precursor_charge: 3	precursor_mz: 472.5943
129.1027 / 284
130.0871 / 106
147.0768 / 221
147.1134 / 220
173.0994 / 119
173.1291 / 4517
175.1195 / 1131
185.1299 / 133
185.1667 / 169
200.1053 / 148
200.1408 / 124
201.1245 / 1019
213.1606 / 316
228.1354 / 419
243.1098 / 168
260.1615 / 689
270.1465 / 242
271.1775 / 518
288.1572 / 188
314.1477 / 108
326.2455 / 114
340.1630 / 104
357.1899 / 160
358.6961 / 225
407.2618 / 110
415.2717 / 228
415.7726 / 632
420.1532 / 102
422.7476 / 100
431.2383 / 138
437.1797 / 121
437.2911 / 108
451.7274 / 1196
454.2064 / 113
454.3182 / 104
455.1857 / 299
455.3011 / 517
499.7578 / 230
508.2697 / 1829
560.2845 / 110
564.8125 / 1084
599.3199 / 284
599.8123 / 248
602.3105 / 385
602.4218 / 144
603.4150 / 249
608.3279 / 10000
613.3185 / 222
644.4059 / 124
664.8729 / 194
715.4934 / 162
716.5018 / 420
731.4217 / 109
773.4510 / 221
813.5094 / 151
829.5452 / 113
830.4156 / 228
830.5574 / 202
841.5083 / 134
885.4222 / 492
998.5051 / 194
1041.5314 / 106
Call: SLSLLGEREQQR - almost certain
Elemental formula: C58H102N20O21
Calculated monoisotopic mass: 1414.7528 Da
Error: +5.8 ppm
Cleavages seen: 9 of 11
Protein's organism: Nitratidesulfovibrio vulgaris
Measured neutral mass: 1414.761 Da
Annotation:
129.1027 / 284 ?
130.0871 / 106 ?
147.0768 / 221 ?
147.1134 / 220 ?
173.0994 / 119 ?
173.1291 / 4517 a2
175.1195 / 1131 y1
185.1299 / 133 ?
185.1667 / 169 ?
200.1053 / 148 ?
200.1408 / 124 ?
201.1245 / 1019 b2
213.1606 / 316 ?
228.1354 / 419 ?
243.1098 / 168 ?
260.1615 / 689 a3
270.1465 / 242 b3-H2O
271.1775 / 518 ?
288.1572 / 188 b3
314.1477 / 108 ?
326.2455 / 114 ?
340.1630 / 104 ?
357.1899 / 160 ?
358.6961 / 225 y5++
407.2618 / 110 ?
415.2717 / 228 ?
415.7726 / 632 ?
420.1532 / 102 ?
422.7476 / 100 ?
431.2383 / 138 y3
437.1797 / 121 ?
437.2911 / 108 ?
451.7274 / 1196 y7++
454.2064 / 113 ?
454.3182 / 104 ?
455.1857 / 299 ?
455.3011 / 517 ?
499.7578 / 230 y8-NH3++
508.2697 / 1829 y8++
560.2845 / 110 y4
564.8125 / 1084 y9++
599.3199 / 284 y10-H2O++
599.8123 / 248 y10-NH3++
602.3105 / 385 ?
602.4218 / 144 ?
603.4150 / 249 ?
608.3279 / 10000 y10++
613.3185 / 222 ?
644.4059 / 124 ?
664.8729 / 194 y11++
715.4934 / 162 ?
716.5018 / 420 ?
731.4217 / 109 ?
773.4510 / 221 ?
813.5094 / 151 ?
829.5452 / 113 ?
830.4156 / 228 ?
830.5574 / 202 ?
841.5083 / 134 ?
885.4222 / 492 y7-NH3
998.5051 / 194 y8-NH3
1041.5314 / 106 ?

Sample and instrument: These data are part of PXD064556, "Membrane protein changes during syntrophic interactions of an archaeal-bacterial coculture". Species listed for the study: Nitratidesulfovibrio vulgaris str. Hildenborough and Methanococcus maripaludis S2. Stationary-phase cells pelleted, washed, sonicated in Tris; 100 µg protein reduced, alkylated and trypsin-digested by protein aggregation capture; peptides analysed by EASY nanoLC1000 with Orbitrap Exploris 480 MS/MS, label-free. The sample was digested using trypsin. Fragment spectra were generated by HCD and measured on Orbitrap Exploris 480.